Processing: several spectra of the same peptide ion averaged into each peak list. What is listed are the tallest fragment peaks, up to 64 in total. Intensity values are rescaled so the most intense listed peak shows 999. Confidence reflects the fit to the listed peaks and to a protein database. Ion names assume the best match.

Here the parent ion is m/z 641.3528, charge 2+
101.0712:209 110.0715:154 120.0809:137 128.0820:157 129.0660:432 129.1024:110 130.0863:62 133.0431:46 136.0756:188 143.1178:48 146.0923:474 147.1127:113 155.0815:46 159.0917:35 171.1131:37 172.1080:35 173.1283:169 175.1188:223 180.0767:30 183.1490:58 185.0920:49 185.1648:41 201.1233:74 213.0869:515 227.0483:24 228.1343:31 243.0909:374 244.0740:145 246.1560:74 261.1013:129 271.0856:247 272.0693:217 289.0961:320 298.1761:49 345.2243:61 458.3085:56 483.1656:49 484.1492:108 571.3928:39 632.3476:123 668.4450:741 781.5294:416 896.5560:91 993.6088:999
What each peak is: y1 +R = 175.12; y2 +A = 246.16; y3 +V = 345.22; y4 +L = 458.31; y5 +L = 571.39; y6 +P = 668.45; y7 +L = 781.53; y8 +D = 896.56; y9 +P = 993.61; b2 +QC(+57.02) = 289.10; b2-H2O = 271.09; b2-NH3 = 272.07; b4-H2O = 483.17; b4-NH3 = 484.15; a1 = 101.07; a2 = 261.10; parent-H2O 2+ = 632.35; int VA-CO = 143.12; int VA = 171.11; int PD-CO = 185.09; int PD = 213.09; immonium C(cam) = 133.04
Ranking:
1. QC(+57.02)PDLPLLVAR 0.99
Calculated monoisotopic mass: 1280.6911 Da; Share of listed intensity explained: 62%; Backbone bonds with an ion: 9 of 10; Stretches of unproven order: Q1-C2

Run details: Taxonomy: Escherichia coli. These are HCD spectra.